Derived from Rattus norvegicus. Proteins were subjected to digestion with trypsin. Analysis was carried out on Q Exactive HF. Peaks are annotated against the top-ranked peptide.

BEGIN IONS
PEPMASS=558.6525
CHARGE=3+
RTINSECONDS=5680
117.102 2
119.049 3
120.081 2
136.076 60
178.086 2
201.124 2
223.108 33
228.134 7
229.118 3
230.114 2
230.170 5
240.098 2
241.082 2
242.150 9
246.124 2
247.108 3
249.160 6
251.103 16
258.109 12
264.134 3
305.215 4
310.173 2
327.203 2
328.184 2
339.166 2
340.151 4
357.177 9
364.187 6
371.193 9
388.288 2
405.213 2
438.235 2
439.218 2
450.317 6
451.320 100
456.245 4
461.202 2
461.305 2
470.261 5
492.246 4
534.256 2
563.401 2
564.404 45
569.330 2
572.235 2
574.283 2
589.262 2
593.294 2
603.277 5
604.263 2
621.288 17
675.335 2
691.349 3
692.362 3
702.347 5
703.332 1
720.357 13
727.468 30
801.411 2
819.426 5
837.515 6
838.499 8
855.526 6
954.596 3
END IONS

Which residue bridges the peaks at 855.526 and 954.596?
The match is valine (V): gap 99.070, residue mass 99.068.

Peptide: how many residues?
11 residues in total.

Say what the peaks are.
{"451.320": "y1+ +K(+304.21)", "564.404": "y2+ +I", "727.468": "y3+ +Y", "855.526": "y4+ +Q", "954.596": "y5+ +V", "251.103": "b2+ +SY", "364.187": "b3+ +I", "492.246": "b4+ +Q", "621.288": "b5+ +E", "720.357": "b6+ +V", "819.426": "b7+ +V", "837.515": "y4-H2O+", "838.499": "y4-NH3+", "603.277": "b5-H2O+", "604.263": "b5-NH3+", "702.347": "b6-H2O+", "703.332": "b6-NH3+", "801.411": "b7-H2O+", "223.108": "a2+", "593.294": "a5+", "692.362": "a6+", "201.124": "internal EV-CO", "228.134": "internal VQ", "229.118": "internal EV", "230.114": "internal QE-CO", "240.098": "internal QE-H2O", "242.150": "internal IQ", "258.109": "internal QE", "327.203": "internal VVQ", "339.166": "internal QEV-H2O", "357.177": "internal QEV", "371.193": "internal IQE", "405.213": "internal YIQ", "456.245": "internal QEVV", "470.261": "internal IQEV", "534.256": "internal YIQE", "136.076": "Imm-Y", "305.215": "intact tag"}

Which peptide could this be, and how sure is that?
SYIQEVVQYIK(+304.21) [0.99]

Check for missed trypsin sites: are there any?
Zero missed sites.